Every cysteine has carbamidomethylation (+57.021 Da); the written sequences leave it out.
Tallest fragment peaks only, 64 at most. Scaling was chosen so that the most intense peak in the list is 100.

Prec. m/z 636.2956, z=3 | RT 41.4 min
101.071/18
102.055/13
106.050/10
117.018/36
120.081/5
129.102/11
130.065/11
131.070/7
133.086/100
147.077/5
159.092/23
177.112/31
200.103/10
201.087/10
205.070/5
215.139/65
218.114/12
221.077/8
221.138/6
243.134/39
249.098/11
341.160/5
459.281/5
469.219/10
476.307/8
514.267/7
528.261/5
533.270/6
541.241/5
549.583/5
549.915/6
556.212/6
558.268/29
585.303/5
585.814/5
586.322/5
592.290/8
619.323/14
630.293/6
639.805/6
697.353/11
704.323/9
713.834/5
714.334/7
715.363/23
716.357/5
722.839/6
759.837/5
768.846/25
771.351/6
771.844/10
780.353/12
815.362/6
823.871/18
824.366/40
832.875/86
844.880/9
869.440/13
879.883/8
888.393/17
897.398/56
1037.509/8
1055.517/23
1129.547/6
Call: LEQEEERLSKEWEDS (almost certain)
PTMs: none | Calculated monoisotopic mass: 1905.8592 Da | Intensity explained: 44%
Peaks accounted for: Q immonium 101.071, E immonium 102.055, y1 106.050, W immonium 159.092, a2 215.139, y2 221.077, b2 243.134, p-H2O³⁺ 630.293, y10²⁺ 639.805, y11²⁺ 704.323, y12-H2O²⁺ 759.837, y12²⁺ 768.846, y13-H2O²⁺ 823.871, y13-NH3²⁺ 824.366, y13²⁺ 832.875, y14-H2O²⁺ 888.393, y14²⁺ 897.398

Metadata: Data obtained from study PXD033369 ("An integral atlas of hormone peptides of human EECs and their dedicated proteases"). Organism of origin: Homo sapiens. Digestion enzyme: none used. Mass spectrometer: Orbitrap Exploris 480.